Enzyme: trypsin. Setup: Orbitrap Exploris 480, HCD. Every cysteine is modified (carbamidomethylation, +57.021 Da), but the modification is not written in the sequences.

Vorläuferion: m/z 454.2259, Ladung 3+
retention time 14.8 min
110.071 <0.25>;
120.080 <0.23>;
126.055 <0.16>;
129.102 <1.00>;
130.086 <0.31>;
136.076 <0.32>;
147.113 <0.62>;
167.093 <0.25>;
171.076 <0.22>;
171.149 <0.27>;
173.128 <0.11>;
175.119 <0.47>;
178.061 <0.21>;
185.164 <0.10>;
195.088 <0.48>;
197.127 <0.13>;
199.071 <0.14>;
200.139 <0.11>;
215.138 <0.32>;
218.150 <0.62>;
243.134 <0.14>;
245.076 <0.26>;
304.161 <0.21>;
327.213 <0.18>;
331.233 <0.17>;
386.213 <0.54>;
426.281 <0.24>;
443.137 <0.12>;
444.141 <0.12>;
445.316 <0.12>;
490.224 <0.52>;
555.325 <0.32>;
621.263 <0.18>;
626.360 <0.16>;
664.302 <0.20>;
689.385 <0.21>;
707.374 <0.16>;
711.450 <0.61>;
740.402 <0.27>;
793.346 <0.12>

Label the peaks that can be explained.
490.22 = y4, 175.12 = y1, 555.33 = b5, 740.40 = b7, 426.28 = b4, 304.16 = y2, 327.21 = b3, 621.26 = y5, 626.36 = b6

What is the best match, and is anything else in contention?
RAVVEANMGEER (high, 99%)